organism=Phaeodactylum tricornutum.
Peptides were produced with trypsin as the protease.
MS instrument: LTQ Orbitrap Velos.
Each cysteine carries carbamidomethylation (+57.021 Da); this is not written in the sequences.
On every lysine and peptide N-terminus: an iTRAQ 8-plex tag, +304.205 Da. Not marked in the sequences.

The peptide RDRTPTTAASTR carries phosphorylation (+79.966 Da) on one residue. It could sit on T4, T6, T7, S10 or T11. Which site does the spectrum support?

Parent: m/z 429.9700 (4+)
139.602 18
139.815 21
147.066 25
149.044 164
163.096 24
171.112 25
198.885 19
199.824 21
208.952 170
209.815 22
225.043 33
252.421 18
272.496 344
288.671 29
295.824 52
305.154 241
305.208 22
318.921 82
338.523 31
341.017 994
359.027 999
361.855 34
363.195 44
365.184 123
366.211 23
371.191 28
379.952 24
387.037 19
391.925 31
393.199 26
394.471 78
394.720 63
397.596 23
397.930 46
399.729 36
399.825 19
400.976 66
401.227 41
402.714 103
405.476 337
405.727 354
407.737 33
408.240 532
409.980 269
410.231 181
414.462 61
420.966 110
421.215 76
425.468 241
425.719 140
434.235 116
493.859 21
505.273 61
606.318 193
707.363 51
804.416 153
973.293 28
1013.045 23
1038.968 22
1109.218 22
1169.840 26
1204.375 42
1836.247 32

Result: site T4, RDRT[Phospho]PTTAASTR. b4+++ at 305.154, y8++ at 402.714 and y8 at 804.416 will fit T4 but will not fit T6. A fit to b4+++ at 305.154, y6 at 606.318 and y8 at 804.416 is obtained with T4 and not with T7. b4+++ at 305.154, y6 at 606.318 and y8 at 804.416 can be explained by T4 but not by S10.

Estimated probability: 99%
Marked peaks: b2++ at 288.671, b4+++ at 305.154, y3 at 363.195, b6+++ at 371.191, y8++ at 402.714, prec-H3PO4++++ at 405.476, prec-H3PO4++++ iso1 at 405.727, b4-H3PO4++ at 408.240, prec-H2O++++ at 425.468, prec-NH3++++ at 425.719, y4 at 434.235, y5 at 505.273, y6 at 606.318, y7 at 707.363, y8 at 804.416